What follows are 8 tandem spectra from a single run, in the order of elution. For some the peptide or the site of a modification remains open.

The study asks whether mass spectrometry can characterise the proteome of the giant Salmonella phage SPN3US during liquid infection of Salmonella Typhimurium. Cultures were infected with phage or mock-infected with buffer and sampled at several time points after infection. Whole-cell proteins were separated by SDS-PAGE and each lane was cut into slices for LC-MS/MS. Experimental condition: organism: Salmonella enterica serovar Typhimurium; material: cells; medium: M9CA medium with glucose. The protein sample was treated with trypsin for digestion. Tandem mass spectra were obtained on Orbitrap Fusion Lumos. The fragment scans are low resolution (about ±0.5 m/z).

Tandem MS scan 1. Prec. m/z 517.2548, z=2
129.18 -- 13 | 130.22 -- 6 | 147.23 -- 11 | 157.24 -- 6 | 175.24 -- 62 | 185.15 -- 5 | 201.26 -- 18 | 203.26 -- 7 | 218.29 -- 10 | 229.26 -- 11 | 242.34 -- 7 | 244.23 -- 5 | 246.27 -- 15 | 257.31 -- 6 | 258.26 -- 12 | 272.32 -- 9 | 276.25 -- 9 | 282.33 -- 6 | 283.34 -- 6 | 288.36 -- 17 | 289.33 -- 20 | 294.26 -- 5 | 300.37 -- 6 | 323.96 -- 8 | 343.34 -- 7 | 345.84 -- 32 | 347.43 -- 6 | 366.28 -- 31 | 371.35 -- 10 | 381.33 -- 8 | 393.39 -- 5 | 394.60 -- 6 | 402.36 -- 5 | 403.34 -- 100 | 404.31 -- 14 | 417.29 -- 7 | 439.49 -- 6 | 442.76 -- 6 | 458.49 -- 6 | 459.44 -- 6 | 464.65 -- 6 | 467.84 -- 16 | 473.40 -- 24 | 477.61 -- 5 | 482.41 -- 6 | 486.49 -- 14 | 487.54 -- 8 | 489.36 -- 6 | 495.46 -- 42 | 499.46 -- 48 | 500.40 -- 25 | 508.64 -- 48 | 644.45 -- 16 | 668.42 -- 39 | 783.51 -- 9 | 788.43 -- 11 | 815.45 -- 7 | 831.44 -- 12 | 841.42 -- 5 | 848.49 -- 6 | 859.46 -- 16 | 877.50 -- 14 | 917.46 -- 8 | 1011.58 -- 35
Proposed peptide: VEDALHATR and a sodium ion in place of a proton (+21.982 Da), position not fixed by the fragments
Chance of being right: 0.90
Fragment annotation: 157.24 = y1-H2O | 175.24 = y1 | 201.26 = a2 | 229.26 = b2 | 258.26 = y2-H2O | 276.25 = y2 | 347.43 = y3 | 366.28 = b3 | 403.34 = y7²⁺ | 467.84 = y8²⁺ | 508.64 = prec-H2O²⁺ | 668.42 = y6 | 788.43 = y7-NH3 | 831.44 = a8 | 841.42 = b8-H2O | 859.46 = b8 | 917.46 = y8-NH3

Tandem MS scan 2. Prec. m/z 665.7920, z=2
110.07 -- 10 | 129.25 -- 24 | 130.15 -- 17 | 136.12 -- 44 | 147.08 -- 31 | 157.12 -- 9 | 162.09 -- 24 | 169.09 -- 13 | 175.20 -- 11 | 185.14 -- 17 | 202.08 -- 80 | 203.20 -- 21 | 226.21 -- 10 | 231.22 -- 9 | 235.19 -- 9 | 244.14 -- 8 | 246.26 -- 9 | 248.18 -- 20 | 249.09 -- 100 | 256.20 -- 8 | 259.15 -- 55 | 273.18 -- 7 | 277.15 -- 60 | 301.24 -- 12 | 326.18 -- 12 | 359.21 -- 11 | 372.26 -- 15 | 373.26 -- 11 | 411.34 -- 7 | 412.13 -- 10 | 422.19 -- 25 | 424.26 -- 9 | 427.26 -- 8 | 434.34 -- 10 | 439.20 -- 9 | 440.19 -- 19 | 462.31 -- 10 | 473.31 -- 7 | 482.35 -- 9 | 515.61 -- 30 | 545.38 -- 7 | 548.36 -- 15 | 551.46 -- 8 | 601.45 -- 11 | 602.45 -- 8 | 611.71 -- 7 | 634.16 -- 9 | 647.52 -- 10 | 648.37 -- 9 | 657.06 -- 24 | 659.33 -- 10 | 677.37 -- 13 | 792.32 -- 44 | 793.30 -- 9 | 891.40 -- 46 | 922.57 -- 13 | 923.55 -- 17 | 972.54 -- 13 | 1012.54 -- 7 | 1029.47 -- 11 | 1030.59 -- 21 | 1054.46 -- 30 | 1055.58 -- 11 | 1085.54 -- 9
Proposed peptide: (+26.02)-YSYVDENGETK
Chance of being right: 0.85
Fragment annotation: 136.12 = imm. Y | 147.08 = y1 | 162.09 = a1 | 248.18 = y2 | 249.09 = a2 | 259.15 = b2-H2O | 277.15 = b2 | 359.21 = y3-H2O | 412.13 = a3 | 422.19 = b3-H2O | 434.34 = y4 | 440.19 = b3 | 548.36 = y5 | 657.06 = prec-H2O²⁺ | 659.33 = y6-H2O | 677.37 = y6 | 792.32 = y7 | 793.30 = y7 isotope | 891.40 = y8 | 1054.46 = y9 | 1055.58 = y9 isotope

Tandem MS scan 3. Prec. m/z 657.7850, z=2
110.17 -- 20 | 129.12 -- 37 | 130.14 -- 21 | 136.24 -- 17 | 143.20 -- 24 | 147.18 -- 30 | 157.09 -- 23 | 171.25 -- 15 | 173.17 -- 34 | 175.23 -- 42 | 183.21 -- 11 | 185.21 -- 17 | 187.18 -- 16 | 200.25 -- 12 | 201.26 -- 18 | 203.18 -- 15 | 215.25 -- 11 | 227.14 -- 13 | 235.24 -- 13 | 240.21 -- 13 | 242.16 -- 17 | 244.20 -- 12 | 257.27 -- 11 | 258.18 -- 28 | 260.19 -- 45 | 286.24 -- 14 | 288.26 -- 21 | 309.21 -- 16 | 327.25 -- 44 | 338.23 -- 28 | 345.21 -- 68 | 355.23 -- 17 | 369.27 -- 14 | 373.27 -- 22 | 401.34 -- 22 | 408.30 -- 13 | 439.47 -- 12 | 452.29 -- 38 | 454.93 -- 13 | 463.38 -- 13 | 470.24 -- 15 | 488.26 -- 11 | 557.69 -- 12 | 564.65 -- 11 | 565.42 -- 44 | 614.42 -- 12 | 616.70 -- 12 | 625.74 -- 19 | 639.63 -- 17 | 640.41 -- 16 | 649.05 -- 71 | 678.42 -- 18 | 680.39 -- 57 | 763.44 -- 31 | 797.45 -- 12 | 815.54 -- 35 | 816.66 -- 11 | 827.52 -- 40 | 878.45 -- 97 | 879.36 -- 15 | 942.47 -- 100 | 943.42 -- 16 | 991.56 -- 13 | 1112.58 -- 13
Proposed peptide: SN(+0.98)GIDM(+15.99)DLNYR
Chance of being right: 0.99
Fragment annotation: 136.24 = imm. Y | 175.23 = y1 | 185.21 = b2-H2O | 203.18 = b2 | 242.16 = b3-H2O | 260.19 = b3 | 338.23 = y2 | 355.23 = b4-H2O | 373.27 = b4 | 452.29 = y3 | 470.24 = b5-H2O | 488.26 = b5 | 565.42 = y4 | 614.42 = y10²⁺ | 649.05 = prec-H2O²⁺ | 680.39 = y5 | 827.52 = y6 | 942.47 = y7 | 943.42 = y7 isotope | 1112.58 = y9

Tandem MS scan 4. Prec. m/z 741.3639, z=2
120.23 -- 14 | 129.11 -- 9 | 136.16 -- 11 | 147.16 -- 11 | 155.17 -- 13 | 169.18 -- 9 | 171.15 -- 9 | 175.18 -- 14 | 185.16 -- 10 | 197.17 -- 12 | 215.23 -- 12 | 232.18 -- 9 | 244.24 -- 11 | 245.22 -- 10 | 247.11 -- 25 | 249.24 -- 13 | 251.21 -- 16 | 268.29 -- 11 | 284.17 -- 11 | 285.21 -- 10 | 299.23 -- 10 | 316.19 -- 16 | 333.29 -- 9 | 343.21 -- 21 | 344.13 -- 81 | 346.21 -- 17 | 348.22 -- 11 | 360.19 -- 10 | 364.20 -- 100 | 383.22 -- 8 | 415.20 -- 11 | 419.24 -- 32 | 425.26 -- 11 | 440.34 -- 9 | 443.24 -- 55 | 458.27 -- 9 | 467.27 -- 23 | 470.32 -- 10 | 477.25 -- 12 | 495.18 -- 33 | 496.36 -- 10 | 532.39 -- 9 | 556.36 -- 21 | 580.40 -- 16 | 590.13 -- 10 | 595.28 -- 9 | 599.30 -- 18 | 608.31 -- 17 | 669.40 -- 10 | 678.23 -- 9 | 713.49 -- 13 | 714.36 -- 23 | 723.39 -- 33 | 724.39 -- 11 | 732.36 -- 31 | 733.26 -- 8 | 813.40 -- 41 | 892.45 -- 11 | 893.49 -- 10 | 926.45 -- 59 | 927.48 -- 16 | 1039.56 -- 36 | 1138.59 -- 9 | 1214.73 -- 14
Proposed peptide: (+42.01)-DGEVIIVDEHTGR
Chance of being right: 0.80
Fragment annotation: 175.18 = y1 | 197.17 = b2-H2O | 215.23 = b2 or y2-NH3 | 232.18 = y2 | 316.19 = a3 or y3-NH3 | 333.29 = y3 | 344.13 = b3 | 415.20 = a4 | 425.26 = b4-H2O | 443.24 = b4 | 470.32 = y4 | 556.36 = b5 | 599.30 = y5 | 669.40 = b6 | 714.36 = y6 | 732.36 = prec-H2O²⁺ | 813.40 = y7 | 926.45 = y8 | 927.48 = y8 isotope | 1039.56 = y9 | 1138.59 = y10

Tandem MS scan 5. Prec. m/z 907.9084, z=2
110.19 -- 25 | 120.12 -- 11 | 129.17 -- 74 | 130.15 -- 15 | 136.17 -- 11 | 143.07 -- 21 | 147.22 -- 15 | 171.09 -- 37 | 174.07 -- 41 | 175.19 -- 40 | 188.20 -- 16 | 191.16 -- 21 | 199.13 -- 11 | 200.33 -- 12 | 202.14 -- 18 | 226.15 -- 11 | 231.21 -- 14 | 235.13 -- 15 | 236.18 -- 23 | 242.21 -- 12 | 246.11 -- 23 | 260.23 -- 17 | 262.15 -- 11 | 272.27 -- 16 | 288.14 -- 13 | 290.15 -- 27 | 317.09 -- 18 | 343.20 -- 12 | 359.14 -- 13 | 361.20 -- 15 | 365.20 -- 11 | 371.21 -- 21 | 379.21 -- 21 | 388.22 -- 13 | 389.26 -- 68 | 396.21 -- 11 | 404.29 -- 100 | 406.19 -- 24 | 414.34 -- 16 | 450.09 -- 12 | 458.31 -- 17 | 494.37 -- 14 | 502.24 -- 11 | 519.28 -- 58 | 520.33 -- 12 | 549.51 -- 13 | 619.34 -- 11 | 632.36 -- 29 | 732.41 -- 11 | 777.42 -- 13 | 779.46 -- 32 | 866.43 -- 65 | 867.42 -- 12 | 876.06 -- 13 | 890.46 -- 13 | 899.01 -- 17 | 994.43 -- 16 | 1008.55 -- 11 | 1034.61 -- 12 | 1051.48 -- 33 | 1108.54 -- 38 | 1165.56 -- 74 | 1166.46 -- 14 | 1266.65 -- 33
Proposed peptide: VAW(+31.99)C(+57.02)TGGGQSFIDSAAR
Chance of being right: 0.90
Fragment annotation: 120.12 = imm. F | 143.07 = a2 | 171.09 = b2 | 246.11 = y2 | 317.09 = y3 | 361.20 = a3 | 371.21 = b3-H2O | 389.26 = b3 | 404.29 = y4 | 502.24 = y5-NH3 | 519.28 = y5 | 520.33 = y5 isotope | 632.36 = y6 | 779.46 = y7 | 866.43 = y8 | 867.42 = y8 isotope | 899.01 = prec-H2O²⁺ | 994.43 = y9 | 1051.48 = y10 | 1108.54 = y11 | 1165.56 = y12 | 1266.65 = y13

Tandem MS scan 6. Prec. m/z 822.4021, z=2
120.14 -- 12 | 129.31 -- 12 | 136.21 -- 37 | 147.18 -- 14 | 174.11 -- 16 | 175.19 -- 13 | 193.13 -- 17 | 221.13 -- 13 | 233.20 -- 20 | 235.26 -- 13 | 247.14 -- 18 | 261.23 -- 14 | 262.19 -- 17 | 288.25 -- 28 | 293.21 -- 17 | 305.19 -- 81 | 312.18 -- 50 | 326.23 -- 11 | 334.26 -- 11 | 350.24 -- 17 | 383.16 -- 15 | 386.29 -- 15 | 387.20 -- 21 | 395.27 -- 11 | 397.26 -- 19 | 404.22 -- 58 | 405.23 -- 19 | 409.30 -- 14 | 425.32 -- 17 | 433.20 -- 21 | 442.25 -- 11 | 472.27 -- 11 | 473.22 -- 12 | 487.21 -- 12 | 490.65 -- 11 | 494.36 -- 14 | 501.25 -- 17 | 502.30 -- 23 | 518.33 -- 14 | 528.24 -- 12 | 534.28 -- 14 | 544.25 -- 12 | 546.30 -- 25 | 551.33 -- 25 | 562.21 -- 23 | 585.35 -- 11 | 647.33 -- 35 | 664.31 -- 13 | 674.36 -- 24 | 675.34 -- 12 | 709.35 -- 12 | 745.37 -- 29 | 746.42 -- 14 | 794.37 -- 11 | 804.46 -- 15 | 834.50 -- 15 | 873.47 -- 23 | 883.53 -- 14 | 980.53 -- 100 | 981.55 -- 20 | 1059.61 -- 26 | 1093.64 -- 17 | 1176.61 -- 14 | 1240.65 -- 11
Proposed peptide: NW(+3.99)VM(+15.99)IPHVTHFDK
Chance of being right: 0.90
Fragment annotation: 120.14 = imm. F | 147.18 = y1 | 262.19 = y2 | 305.19 = b2 | 386.29 = b3-H2O | 387.20 = b3-NH3 | 404.22 = b3 | 405.23 = b3 isotope | 409.30 = y3 | 442.25 = y7²⁺ | 528.24 = y4-H2O | 534.28 = b4-NH3 | 546.30 = y4 | 551.33 = b4 | 647.33 = y5 | 664.31 = b5 | 746.42 = y6 | 883.53 = y7 | 980.53 = y8 | 981.55 = y8 isotope | 1093.64 = y9 | 1240.65 = y10

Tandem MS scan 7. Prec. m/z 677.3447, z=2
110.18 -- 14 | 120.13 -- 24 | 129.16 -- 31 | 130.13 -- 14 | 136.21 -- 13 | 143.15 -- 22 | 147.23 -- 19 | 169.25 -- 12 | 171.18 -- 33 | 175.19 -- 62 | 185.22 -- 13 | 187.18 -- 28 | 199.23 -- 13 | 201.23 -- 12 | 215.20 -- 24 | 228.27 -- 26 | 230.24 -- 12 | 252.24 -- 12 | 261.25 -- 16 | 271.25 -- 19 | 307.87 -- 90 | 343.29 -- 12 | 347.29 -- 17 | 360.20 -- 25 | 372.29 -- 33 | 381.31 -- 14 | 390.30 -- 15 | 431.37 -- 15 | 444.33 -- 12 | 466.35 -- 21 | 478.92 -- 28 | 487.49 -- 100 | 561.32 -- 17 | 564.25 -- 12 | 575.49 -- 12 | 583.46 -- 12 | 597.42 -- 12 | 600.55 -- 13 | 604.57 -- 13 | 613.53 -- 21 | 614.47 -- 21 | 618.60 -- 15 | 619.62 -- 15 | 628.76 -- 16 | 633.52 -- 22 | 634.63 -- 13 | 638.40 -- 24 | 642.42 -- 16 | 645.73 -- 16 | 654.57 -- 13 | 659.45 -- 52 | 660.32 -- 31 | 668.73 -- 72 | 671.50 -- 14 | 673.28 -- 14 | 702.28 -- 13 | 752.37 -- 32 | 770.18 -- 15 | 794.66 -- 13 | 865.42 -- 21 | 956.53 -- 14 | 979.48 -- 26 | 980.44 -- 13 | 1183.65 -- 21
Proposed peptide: VAGFNLNTATW(+31.99)K
Chance of being right: 0.90
Fragment annotation: 120.13 = imm. F | 129.16 = y1-H2O | 143.15 = a2 | 147.23 = y1 | 171.18 = b2 | 228.27 = b3 | 347.29 = a4 or y2-H2O | 466.35 = y3 | 638.40 = y5 | 668.73 = prec-H2O²⁺ | 752.37 = y6 | 865.42 = y7 | 979.48 = y8 | 980.44 = y8 isotope | 1183.65 = y10

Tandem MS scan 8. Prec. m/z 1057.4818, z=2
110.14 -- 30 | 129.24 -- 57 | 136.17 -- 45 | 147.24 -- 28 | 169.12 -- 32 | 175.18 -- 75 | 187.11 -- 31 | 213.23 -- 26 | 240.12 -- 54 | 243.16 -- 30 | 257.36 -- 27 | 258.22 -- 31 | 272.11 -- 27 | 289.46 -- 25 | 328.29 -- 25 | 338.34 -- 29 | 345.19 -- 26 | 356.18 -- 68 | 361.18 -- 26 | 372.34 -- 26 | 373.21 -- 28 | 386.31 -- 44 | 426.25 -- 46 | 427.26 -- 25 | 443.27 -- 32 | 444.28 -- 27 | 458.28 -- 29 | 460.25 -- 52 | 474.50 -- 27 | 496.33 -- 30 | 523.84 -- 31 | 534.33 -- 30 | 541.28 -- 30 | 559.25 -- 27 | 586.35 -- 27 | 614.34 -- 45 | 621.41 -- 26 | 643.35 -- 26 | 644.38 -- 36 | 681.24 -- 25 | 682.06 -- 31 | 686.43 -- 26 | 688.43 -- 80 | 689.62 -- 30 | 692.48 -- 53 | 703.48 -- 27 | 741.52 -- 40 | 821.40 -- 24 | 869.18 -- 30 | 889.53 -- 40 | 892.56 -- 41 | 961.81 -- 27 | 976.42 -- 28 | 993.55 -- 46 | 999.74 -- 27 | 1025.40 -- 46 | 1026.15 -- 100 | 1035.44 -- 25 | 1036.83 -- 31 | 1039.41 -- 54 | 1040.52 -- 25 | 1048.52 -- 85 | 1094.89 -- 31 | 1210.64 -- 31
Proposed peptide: QEDANFSNNAMAEAFK(+57.02)AAK
Chance of being right: 0.85
Fragment annotation: 129.24 = y1-H2O | 147.24 = y1 | 240.12 = b2-H2O | 258.22 = b2 | 289.46 = y3 | 345.19 = a3 | 356.18 = b3-NH3 | 373.21 = b3 | 426.25 = b4-H2O | 474.50 = y4 | 541.28 = b5-NH3 | 621.41 = y5 | 692.48 = y6 | 821.40 = y7 | 892.56 = y8 | 993.55 = y18²⁺ | 1048.52 = prec-H2O²⁺ | 1094.89 = y10